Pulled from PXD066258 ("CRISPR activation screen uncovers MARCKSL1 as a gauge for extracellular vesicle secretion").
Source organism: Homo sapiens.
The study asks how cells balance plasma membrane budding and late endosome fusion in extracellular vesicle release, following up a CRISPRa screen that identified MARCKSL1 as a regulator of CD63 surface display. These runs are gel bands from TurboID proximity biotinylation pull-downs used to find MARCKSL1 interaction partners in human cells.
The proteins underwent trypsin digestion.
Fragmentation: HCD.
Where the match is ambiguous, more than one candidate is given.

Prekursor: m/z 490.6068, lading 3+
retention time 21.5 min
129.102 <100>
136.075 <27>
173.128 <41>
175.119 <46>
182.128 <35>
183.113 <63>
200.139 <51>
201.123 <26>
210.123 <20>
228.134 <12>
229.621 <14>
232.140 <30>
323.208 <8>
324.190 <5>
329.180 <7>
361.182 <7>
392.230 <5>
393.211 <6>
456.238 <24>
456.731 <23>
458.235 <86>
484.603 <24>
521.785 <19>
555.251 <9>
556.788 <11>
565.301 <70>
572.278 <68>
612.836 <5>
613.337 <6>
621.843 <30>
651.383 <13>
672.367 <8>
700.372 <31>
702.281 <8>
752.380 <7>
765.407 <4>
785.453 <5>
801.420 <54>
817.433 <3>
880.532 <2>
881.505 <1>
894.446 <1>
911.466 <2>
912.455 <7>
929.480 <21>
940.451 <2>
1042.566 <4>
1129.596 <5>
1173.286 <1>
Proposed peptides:
* QVISLQTKNPEGR - confident
Molecular formula: C62H108N20O21
Calculated monoisotopic mass: 1468.7998 Da
Share of listed intensity explained: 80%
Cleavages seen: 11 of 12
Protein: DNA mismatch repair protein Msh6 (MSH6, P52701)
Residues: 889-901
Organism: Homo sapiens
Precursor neutral mass: 1468.799 Da
Order not fixed by the main ion series: Q1-V2
Labelled peaks: {"175.119": "y1", "232.140": "y2", "361.182": "y3", "458.235": "y4", "229.621": "y4^2", "572.278": "y5", "700.372": "y6", "801.420": "y7", "929.480": "y8", "1042.566": "y9", "521.785": "y9^2", "1129.596": "y10", "565.301": "y10^2", "621.843": "y11^2", "228.134": "b2", "555.251": "y5-NH3", "911.466": "y8-H2O", "912.455": "y8-NH3", "456.238": "y8-H2O^2", "456.731": "y8-NH3^2", "556.788": "y10-NH3^2", "612.836": "y11-H2O^2", "210.123": "b2-H2O", "323.208": "b3-H2O", "324.190": "b3-NH3", "651.383": "b6-H2O", "880.532": "b8-H2O", "881.505": "b8-NH3", "200.139": "a2", "484.603": "precursor-H2O^3", "173.128": "internal-IS-CO", "183.113": "internal-IS-H2O", "201.123": "internal-IS", "329.180": "internal-SLQ", "613.337": "y11-H2O^2 M+1"}